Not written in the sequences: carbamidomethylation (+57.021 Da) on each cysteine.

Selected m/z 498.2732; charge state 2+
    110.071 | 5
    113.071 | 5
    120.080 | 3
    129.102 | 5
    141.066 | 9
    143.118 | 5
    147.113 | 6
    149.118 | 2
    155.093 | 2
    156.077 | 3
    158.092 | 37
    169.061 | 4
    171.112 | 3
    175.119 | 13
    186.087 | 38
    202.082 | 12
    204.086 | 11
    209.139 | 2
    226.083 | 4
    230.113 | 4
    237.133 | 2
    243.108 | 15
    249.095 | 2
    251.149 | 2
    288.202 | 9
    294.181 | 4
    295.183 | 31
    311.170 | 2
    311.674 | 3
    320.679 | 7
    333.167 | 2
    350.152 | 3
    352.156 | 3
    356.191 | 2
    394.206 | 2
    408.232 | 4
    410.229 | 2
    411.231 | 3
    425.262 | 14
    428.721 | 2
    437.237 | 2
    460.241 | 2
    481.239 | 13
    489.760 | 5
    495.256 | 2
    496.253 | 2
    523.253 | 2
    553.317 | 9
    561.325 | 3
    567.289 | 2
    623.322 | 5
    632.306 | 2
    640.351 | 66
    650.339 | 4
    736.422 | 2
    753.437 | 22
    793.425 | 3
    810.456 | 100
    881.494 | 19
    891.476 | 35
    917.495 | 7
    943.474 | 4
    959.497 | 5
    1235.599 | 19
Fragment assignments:
110.071: H immonium
143.118: internal GL-28
158.092: a2
169.061: b2-17
171.112: internal GL
175.119: y1
186.087: b2
226.083: b3-17
243.108: b3
251.149: internal HL
288.202: y2
311.674: y5-18^2
320.679: y5^2
356.191: b4
408.232: y3-17
425.262: y3
489.760: precursor-17^2
553.317: y4
623.322: y5-17
640.351: y5
753.437: y6
793.425: y7-17
810.456: y7
881.494: y8
Possible identities:
#1 NAGLSQHLR: 0.99
Elemental formula: C41H70N16O13
Monoisotopic mass: 994.5308 Da
Precursor mass error: +1.0 ppm
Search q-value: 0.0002
Residues whose order the peaks leave open: none

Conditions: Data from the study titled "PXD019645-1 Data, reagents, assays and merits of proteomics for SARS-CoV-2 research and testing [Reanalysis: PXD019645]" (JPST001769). Cleavage enzyme: trypsin. The instrument in this experiment was Orbitrap Fusion Lumos.